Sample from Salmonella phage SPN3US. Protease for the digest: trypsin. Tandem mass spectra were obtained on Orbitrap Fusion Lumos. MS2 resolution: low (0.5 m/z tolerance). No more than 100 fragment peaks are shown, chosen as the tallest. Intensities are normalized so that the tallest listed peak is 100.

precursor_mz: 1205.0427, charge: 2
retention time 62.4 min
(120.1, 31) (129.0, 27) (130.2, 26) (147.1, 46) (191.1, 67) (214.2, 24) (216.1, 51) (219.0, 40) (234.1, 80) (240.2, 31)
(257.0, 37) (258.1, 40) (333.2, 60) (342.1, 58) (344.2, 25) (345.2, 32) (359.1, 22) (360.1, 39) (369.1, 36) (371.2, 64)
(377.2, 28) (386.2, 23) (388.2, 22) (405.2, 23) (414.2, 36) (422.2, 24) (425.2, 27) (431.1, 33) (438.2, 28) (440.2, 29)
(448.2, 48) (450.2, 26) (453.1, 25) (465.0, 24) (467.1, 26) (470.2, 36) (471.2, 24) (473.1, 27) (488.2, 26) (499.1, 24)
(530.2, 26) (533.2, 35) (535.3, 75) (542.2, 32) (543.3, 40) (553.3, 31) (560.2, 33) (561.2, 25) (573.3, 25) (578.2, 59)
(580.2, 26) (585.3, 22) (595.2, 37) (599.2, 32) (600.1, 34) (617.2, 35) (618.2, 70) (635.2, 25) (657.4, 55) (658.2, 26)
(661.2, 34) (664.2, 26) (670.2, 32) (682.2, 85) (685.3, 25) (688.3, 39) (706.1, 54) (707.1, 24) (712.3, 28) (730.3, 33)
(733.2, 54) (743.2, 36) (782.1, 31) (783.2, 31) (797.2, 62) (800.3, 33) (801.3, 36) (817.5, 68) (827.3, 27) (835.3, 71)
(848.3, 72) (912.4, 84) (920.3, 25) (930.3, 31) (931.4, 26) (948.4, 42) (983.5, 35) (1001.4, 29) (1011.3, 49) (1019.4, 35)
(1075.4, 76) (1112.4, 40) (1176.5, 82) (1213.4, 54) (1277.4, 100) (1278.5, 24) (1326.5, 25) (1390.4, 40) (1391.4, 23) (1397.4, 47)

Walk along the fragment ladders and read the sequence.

The neutral mass calculated from the precursor m/z 1205.0427 and charge 2+ is 2408.071 Da.

Beginning at water plus a proton (19.018), read the y ions from the C-terminus:
y1 147.1: +128.1 = K/Q
y2 234.1: +87.0 = S
y3 333.2: +99.1 = V
y4 448.2: +115.0 = D
y5 535.3: +87.1 = S
y6 682.2: +146.9 = maybe F, or M(+15.99)
y7 797.2: +115.0 = D
y8 912.4: +115.2 = D
y9 1075.4: +163.0 = Y
y10 1176.5: +101.1 = T
y11 1277.4: +100.9 = T
y12 1390.4: +113.0 = L/I
What is left from the last y ion to MH+: 1018.7 = a gap of unknown composition

b ladder (N-terminus first), start = proton (1.007):
b2 219.0: +218.0 = maybe A + F, or A + M(+15.99), or M + S; order not shown
b? 450.2: +231.2 = maybe A + C(+57.02); order not shown
b? 578.2: +128.0 = K/Q
b? 835.3: +257.1 = maybe A + W, or C(+57.02) + P, or E + K/Q, or R + T; order not shown
b? 948.4: +113.1 = L/I
b? 1019.4: +71.0 = A

Putting the steps together: [218.0][231.2](K/Q)[257.1]LALTTYDD[146.9]SDVS(K/Q). This is not a full sequence. L stands for leucine or isoleucine, which have the same mass.

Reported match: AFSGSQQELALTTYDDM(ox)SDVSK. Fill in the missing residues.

AF accounts for the 218.0 gap (calc. 218.106).
SGS accounts for the 231.2 gap (calc. 231.086).
QE accounts for the 257.1 gap (calc. 257.101).
M(ox) accounts for the 146.9 gap (calc. 147.035).
The peptide's calculated mass is 2408.069 Da.

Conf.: firm, 99%
Fragment matches:
y1	147.1
y2	234.1
y3	333.2
y4	448.2
y5	535.3
y6	682.2
y7	797.2
y8	912.4
y9	1075.4
y10	1176.5
y11	1277.4
y12	1390.4
b2	219.0
b5	450.2
b6	578.2
b8	835.3
b9	948.4
b10	1019.4
y1-H2O	129.0
y6-H2O	664.2
b6-H2O	560.2
b7-H2O	688.3
b9-H2O	930.3
b10-H2O	1001.4
a2	191.1
a5	422.2
a9	920.3
imm(F)	120.1
y11 isotope	1278.5
y12 isotope	1391.4